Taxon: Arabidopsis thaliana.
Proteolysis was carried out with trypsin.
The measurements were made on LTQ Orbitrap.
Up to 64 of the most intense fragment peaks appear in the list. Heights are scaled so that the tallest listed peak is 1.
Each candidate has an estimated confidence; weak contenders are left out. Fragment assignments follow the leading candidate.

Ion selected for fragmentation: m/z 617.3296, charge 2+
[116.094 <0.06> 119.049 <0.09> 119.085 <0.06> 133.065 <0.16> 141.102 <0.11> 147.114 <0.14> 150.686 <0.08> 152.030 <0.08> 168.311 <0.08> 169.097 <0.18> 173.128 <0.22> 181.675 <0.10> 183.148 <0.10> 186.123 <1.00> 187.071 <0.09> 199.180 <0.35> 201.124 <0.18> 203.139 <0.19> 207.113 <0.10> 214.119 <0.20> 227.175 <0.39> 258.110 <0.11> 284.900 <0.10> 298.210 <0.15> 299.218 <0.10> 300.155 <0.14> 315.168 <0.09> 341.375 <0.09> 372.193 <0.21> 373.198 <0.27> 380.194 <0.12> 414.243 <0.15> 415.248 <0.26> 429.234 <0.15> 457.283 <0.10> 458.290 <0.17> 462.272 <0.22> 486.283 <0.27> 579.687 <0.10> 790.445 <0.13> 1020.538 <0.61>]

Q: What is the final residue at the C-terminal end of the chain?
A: K, lysine.

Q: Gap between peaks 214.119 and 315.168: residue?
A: It works out to 101.049, which fits threonine (T) (residue mass 101.048).

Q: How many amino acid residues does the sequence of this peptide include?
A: 11 residues.

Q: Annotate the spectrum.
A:
mz,ion
147.114,y1 +K
462.272,y4 +MAI
790.445,y7 +NTL
1020.538,y9 +TE
214.119,b2 +NV
315.168,b3 +T
186.123,a2

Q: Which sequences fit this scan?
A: NVTENTLMAIK
Confidence in the match: confident, 98%

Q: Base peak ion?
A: The ion at m/z 186.123 is a2, corresponding to the first 2 residues (NV), charge 1+, minus CO.

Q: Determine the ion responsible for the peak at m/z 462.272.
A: The m/z 462.272 peak is y4, meaning the last 4 residues (MAIK), charge 1+.

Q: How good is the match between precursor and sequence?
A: Against the calculated m/z of 617.3290, the error is +1.0 ppm.